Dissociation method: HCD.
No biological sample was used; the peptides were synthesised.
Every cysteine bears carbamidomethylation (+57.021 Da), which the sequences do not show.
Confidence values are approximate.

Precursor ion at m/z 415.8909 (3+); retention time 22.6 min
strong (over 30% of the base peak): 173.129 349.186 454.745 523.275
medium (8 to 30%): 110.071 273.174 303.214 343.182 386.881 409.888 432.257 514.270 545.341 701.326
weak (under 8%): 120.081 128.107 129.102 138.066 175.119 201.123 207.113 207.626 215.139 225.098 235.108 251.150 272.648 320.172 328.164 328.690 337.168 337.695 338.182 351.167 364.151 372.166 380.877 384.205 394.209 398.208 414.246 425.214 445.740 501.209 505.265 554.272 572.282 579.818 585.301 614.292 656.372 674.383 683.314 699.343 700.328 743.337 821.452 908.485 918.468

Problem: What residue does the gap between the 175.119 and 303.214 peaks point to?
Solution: The gap amounts to 128.095; the matching residue is lysine (K) at residue mass 128.095.

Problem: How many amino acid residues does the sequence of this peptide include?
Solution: It contains 10 residues.

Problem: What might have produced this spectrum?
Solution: SIHSFELEKR (99%)

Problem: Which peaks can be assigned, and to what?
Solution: imm(H) (110.071) | imm(F) (120.081) | a2 (173.129) | y1 (175.119) | b2 (201.123) | internal SF-CO (207.113) | y3-H2O++ (207.626) | internal HS (225.098) | internal SF (235.108) | internal IH (251.150) | y4++ (273.174) | y2 (303.214) | b3-H2O (320.172) | y5-H2O++ (328.690) | y5++ (337.695) | b3 (338.182) | y8+++ (349.186) | b6++ (351.167) | internal SFE (364.151) | internal HSF (372.166) | y9+++ (386.881) | precursor-H2O+++ (409.888) | y3-H2O (414.246) | b4 (425.214) | y3 (432.257) | y7-H2O++ (445.740) | y7++ (454.745) | internal HSFE (501.209) | y8-H2O++ (514.270) | y8++ (523.275) | y4 (545.341) | b5-H2O (554.272) | b5 (572.282) | y9++ (579.818) | y5-H2O (656.372) | y5 (674.383) | b6-H2O (683.314) | b6 (701.326) | y6 (821.452) | y7 (908.485)